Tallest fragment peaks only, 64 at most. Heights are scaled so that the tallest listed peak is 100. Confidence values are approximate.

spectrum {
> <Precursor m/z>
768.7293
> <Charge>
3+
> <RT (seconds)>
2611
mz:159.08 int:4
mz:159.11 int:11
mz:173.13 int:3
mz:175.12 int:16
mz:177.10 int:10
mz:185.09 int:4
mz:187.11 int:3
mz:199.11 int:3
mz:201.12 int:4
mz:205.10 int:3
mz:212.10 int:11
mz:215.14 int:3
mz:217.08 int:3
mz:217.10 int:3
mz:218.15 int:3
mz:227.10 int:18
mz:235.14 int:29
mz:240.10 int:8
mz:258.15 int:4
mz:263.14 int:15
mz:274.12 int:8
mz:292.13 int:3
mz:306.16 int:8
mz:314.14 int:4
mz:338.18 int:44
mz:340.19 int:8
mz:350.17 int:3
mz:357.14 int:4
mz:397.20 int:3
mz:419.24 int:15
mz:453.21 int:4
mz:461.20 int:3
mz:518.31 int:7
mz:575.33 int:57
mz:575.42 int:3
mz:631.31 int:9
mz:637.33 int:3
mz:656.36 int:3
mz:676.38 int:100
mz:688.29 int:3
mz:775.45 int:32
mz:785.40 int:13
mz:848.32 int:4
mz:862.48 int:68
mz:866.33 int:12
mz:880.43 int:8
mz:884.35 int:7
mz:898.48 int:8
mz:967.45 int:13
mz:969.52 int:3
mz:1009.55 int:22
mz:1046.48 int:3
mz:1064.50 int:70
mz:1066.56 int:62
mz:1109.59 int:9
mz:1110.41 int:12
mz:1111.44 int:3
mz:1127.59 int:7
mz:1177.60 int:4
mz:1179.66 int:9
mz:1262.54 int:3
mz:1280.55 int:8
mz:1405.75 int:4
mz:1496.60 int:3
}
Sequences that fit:
1. (cam)-DKELLELAGTLPSNEAIDYR 55%
2. DK(cam)ELLELAGTLPSNEAIDYR 15%
3. D(cam)KELLELAGTLPSNEAIDYR 10%
4. DKE(cam)LLELAGTLPSNEAIDYR 5%
Measured neutral mass: 2303.166 Da
Peak identities, assuming the first: 175.12 is y1; 338.18 is y2; 453.21 is y3; 637.33 is y5; 880.43 is y7; 967.45 is y8; 1064.50 is y9; 1177.60 is y10; 1066.56 is y19^2+; 656.36 is b5; 785.40 is b6; 898.48 is b7; 969.52 is b8; 1127.59 is b10; 1046.48 is y9-18; 631.31 is y11-17^2+; 263.14 is b4-18^2+; 1109.59 is b10-18

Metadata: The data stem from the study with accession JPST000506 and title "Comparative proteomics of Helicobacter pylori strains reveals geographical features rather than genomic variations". Sample details: organism: Helicobacter pylori. Proteolysis: trypsin.